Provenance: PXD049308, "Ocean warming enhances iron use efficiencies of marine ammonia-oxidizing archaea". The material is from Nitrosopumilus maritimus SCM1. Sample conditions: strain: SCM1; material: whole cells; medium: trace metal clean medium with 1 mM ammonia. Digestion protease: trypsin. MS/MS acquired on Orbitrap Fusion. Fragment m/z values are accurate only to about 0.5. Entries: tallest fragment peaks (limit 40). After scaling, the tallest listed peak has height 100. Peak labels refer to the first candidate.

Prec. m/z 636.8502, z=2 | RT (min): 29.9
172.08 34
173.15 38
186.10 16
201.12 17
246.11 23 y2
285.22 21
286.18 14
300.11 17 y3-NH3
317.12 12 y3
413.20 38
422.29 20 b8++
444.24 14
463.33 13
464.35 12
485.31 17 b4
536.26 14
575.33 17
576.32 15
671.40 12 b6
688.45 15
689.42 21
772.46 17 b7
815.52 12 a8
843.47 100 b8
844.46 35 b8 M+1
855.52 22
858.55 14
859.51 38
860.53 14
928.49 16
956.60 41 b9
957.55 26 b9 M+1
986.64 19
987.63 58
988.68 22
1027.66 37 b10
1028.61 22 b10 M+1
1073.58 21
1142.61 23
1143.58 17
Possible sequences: {"RNTIADTAIANL": "99%"}
PTMs: none
Mass error: +1.9 ppm
Backbone bonds with an ion: 6 of 11
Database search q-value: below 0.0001
Protein: Uncharacterized protein (Nmar_0335, A9A447)
Residues: 96-107
Organism: Nitrosopumilus maritimus
Measured neutral mass: 1271.686 Da
Residues whose order the peaks leave open: R1-I4, A5-D6, N11-L12